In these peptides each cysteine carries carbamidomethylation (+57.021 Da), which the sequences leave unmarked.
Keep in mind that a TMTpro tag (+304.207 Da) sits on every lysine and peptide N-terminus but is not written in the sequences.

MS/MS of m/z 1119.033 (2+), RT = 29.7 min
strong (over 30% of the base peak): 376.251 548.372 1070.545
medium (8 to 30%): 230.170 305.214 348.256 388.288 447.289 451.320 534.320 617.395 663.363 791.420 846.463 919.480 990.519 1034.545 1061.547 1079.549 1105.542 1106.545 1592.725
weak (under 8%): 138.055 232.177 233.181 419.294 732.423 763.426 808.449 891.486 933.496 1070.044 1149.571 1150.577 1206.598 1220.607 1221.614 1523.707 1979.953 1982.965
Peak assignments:
- 451.320: y1
- 548.372: y2
- 376.251: b1
- 447.289: b2
- 534.320: b3
- 663.363: b4
- 791.420: b5
- 919.480: b6
- 990.519: b7
- 1105.542: b8
- 1206.598: b9
- 617.395: y3-H3PO4
- 732.423: y4-H3PO4
- 846.463: y6-H3PO4
- 933.496: y7-H3PO4
- 1034.545: y8-H3PO4
- 1149.571: y9-H3PO4
- 1220.607: y10-H3PO4
- 348.256: a1
- 419.294: a2
- 763.426: a5
- 891.486: a6
- 1070.044: precursor-H3PO4++
- 305.214: whole tag
- 1106.545: b8 isotope
- 1150.577: y9-H3PO4 isotope
- 1221.614: y10-H3PO4 isotope
Assignment: AASEQQADTSGGDS[+79.9663]PK
P(correct): 99%
Next best: none close
Elemental formula: C76[13C]14H148N21[15N]4O38P | Monoisotopic mass: 2236.0506 Da | Explained intensity: 74% | Cleavages seen: 11 of 15 | Protein: Forkhead box protein K1 (FOXK1, P85037) | Protein's organism: Homo sapiens | Order not shown by the fragments: S10-S14

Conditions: The sample under study is from Homo sapiens. Recorded for this sample: strain: HEC-50B; material: cells; time: 12 days culture; extract: phosphopeptides (Fe-NTA enrichment); mixed conditions: wild type and MAPK14 knockout, 2D monolayer and 3D spheroid; fraction: 4. The digestion used trypsin. Spectra were recorded on Orbitrap Exploris 480 using HCD fragmentation.